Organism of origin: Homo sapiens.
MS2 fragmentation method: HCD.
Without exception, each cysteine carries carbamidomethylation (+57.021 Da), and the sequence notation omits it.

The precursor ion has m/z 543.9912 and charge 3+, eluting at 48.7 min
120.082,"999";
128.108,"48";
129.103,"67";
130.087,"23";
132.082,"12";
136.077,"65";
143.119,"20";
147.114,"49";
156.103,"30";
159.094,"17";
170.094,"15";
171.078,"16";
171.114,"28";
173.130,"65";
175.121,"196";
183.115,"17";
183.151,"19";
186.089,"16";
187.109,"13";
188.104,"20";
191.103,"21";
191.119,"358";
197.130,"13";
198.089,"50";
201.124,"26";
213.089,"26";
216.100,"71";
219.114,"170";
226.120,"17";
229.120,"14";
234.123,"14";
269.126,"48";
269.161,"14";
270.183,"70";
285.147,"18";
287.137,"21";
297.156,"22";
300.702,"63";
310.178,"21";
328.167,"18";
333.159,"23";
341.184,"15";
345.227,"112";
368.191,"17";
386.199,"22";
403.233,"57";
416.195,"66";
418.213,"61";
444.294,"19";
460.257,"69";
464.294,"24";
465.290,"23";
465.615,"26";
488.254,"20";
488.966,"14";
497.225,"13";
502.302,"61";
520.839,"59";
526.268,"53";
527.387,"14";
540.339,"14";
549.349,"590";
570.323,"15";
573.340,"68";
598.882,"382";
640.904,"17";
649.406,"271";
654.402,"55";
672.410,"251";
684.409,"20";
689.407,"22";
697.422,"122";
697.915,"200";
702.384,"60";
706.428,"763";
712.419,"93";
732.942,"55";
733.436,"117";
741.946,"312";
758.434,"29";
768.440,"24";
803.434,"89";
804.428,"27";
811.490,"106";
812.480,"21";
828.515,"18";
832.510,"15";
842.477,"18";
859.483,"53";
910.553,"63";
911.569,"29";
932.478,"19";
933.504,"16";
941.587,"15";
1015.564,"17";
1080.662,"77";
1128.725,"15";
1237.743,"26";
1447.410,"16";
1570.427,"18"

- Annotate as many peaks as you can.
  828.515 (y6), 464.294 (y7(2+)), 520.839 (y8(2+)), 549.349 (y9(2+)), 598.882 (y10(2+)), 649.406 (y11(2+)), 706.428 (y12(2+)), 741.946 (y13(2+)), 219.114 (b2), 333.159 (b3), 712.419 (y5-NH3), 811.490 (y6-NH3), 910.553 (y7-NH3), 1080.662 (y9-NH3), 540.339 (y9-H2O(2+)), 697.422 (y12-H2O(2+)), 697.915 (y12-NH3(2+)), 732.942 (y13-H2O(2+)), 733.436 (y13-NH3(2+)), 416.195 (b4-H2O), 191.119 (a2), 143.119 (internal-GL-CO), 171.114 (internal-GL), 173.130 (internal-TV-CO), 183.115 (internal-TV-H2O), 188.104 (internal-NT-CO), 198.089 (internal-NT-H2O), 201.124 (internal-TV), 216.100 (internal-NT), 229.120 (internal-VE), 270.183 (internal-VGL), 120.082 (imm. F)

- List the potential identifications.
  FANTVGLVVERRRL, probability 0.90

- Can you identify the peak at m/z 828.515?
  The identity of the m/z 828.515 peak is y6: the last 6 residues (VERRRL), charge 1+.